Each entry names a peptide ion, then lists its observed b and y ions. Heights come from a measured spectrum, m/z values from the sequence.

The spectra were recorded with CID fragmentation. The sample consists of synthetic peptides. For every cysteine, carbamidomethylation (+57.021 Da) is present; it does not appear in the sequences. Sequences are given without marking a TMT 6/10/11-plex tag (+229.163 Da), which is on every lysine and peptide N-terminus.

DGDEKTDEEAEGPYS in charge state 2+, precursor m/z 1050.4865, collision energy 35
345.197 15 b(1)
402.219 3 b(2)
423.187 3 y(4)
517.246 26 b(3)
552.230 3 y(5)
610.314 40 b(7)^2+
623.267 4 y(6)
646.288 6 b(4)
674.835 18 b(8)^2+
739.357 38 b(9)^2+
752.310 1 y(7)
774.875 35 b(10)^2+
792.367 4 y(12)^2+
839.396 100 b(11)^2+
849.881 7 y(13)^2+
867.907 57 b(12)^2+
878.392 3 y(14)^2+
881.352 6 y(8)
916.434 31 b(13)^2+
996.379 10 y(9)
997.965 41 b(14)^2+
1003.546 16 b(5)
1104.594 1 b(6)
1219.621 28 b(7)
1348.663 9 b(8)
1454.685 6 y(11)
1477.706 4 b(9)
1548.743 6 b(10)
1583.727 13 y(12)
1677.786 10 b(11)
1734.807 3 b(12)
1755.776 16 y(14)

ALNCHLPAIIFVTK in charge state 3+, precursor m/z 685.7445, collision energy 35
301.207 1 b(1)
376.276 26 y(1)
413.216 67 b(5)^2+
469.758 88 b(6)^2+
477.323 73 y(2)
518.284 5 b(7)^2+
528.334 6 b(3)
553.803 62 b(8)^2+
559.363 15 y(8)^2+
576.392 56 y(3)
610.345 66 b(9)^2+
615.905 6 y(9)^2+
666.887 47 b(10)^2+
688.365 14 b(4)
723.460 88 y(4)
740.421 100 b(11)^2+
789.955 65 b(12)^2+
825.424 19 b(5)
836.544 50 y(5)
840.479 23 b(13)^2+
938.508 74 b(6)
949.628 13 y(6)
1020.665 3 y(7)
1117.718 57 y(8)
1219.682 1 b(9)
1230.802 1 y(9)

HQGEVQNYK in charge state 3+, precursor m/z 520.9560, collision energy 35
248.147 9 b(2)^2+
270.173 4 y(2)^2+
276.658 3 b(3)^2+
327.195 8 y(3)^2+
341.180 42 b(4)^2+
367.229 14 b(1)
376.276 77 y(1)
390.714 34 b(5)^2+
391.224 22 y(4)^2+
440.758 18 y(5)^2+
454.743 100 b(6)^2+
495.288 13 b(2)
505.279 25 y(6)^2+
533.790 2 y(7)^2+
539.339 43 y(2)
552.309 5 b(3)
593.296 42 b(8)^2+
597.819 6 y(8)^2+
653.382 57 y(3)
681.352 28 b(4)
780.420 29 b(5)
781.441 25 y(4)
880.509 1 y(5)
908.479 4 b(6)